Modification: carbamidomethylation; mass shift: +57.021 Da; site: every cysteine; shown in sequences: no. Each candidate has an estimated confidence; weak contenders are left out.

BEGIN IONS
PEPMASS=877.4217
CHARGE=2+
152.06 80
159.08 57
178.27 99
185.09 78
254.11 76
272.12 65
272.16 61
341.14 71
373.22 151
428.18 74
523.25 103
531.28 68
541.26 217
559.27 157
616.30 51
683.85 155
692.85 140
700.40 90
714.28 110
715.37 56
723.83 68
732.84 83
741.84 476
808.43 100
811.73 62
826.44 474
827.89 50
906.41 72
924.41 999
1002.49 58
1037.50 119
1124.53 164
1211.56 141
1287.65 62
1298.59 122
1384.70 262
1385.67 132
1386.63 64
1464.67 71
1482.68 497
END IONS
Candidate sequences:
1) SAIPSSSSLPLSSS(+79.97)PTR [75%]
2) SAIPSSSSLPLS(+79.97)SSPTR [10%]
3) SAIPSSSSLPLSS(+79.97)SPTR [10%]
Interpreted peaks under the best match:
- 373.22: y3
- 714.28: y6
- 924.41: y8
- 1037.50: y9
- 1124.53: y10
- 1211.56: y11
- 1298.59: y12
- 1482.68: y14
- 741.84: y14++
- 159.08: b2
- 272.16: b3
- 616.30: y6-H3PO4
- 826.44: y8-H3PO4
- 906.41: y8-H2O
- 1287.65: y13-H3PO4
- 1384.70: y14-H3PO4
- 1464.67: y14-H2O
- 692.85: y14-H3PO4++
- 732.84: y14-H2O++
- 185.09: internal PS
- 254.11: internal PSS-H2O
- 272.12: internal PSS
- 559.27: internal PSSSSL

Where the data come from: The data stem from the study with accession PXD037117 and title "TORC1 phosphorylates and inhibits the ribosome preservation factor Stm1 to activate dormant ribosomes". Species in the dataset: Saccharomyces cerevisiae and Homo sapiens. Conditions of this sample: extract: phosphopeptides (Fe(III)-IMAC enrichment). The measurements were made on Orbitrap Fusion Lumos.